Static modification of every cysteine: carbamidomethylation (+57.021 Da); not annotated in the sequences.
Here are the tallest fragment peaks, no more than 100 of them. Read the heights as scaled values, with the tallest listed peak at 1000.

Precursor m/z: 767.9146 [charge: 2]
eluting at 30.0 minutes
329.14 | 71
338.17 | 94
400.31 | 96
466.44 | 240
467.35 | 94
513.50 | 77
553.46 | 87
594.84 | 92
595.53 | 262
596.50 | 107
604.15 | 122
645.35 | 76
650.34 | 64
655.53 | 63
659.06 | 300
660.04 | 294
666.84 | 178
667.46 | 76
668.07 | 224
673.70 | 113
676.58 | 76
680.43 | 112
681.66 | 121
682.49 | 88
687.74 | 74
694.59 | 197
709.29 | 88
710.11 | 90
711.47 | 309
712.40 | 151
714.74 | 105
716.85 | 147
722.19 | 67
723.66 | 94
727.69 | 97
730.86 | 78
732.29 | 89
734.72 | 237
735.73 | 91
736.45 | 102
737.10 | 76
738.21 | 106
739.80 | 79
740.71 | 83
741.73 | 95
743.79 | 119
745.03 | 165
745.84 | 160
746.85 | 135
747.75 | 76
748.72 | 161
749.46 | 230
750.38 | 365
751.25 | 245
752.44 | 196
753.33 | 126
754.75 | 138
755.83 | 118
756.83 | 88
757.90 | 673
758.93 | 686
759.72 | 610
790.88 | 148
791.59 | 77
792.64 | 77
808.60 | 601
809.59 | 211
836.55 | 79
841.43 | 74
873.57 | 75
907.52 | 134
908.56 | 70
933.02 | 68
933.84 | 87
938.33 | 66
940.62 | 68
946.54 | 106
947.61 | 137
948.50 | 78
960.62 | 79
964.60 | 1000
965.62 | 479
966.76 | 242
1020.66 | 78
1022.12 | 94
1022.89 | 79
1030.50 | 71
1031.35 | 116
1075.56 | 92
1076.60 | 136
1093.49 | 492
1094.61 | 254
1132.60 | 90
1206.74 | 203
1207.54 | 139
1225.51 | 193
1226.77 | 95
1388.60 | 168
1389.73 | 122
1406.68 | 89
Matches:
- LSQLEGVNVERYK: 99%
Mods: none | Elemental formula: C67H111N19O22 | Calculated mass: 1533.8151 Da | Mass error: -0.3 ppm | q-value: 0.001 | From protein: Vacuolar protein sorting-associated protein 35 (Vps35, Q9EQH3) | Taxon: Mus musculus | Measured neutral mass: 1533.815 Da | Order not fixed by the main ion series: R11-K13
Matched peaks:
466.44 y3+
595.53 y4+
694.59 y5+
808.60 y6+
907.52 y7+
964.60 y8+
1093.49 y9+
1206.74 y10+
604.15 y10++
668.07 y11++
711.47 y12++
329.14 b3+
727.69 b7+
841.43 b8+
940.62 b9+
676.58 y5-H2O+
791.59 y6-NH3+
947.61 y8-NH3+
1076.60 y9-NH3+
553.46 b5-H2O+
758.93 p-H2O++
467.35 y3+ isotope
596.50 y4+ isotope
809.59 y6+ isotope
908.56 y7+ isotope
948.50 y8-NH3+ isotope
965.62 y8+ isotope
1094.61 y9+ isotope

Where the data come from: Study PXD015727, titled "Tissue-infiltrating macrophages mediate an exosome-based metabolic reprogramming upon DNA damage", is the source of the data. The sample was sourced from Mus musculus. Experimental condition: run type: fraction series; material: bone marrow-derived macrophage conditioned medium; medium: serum-free medium; time: 24 hours culture; extract: SDS-PAGE gel slices, in-gel trypsin digest. Proteins were digested with trypsin. Tandem mass spectra were obtained on LTQ Orbitrap. The fragment scans are low resolution (about ±0.5 m/z).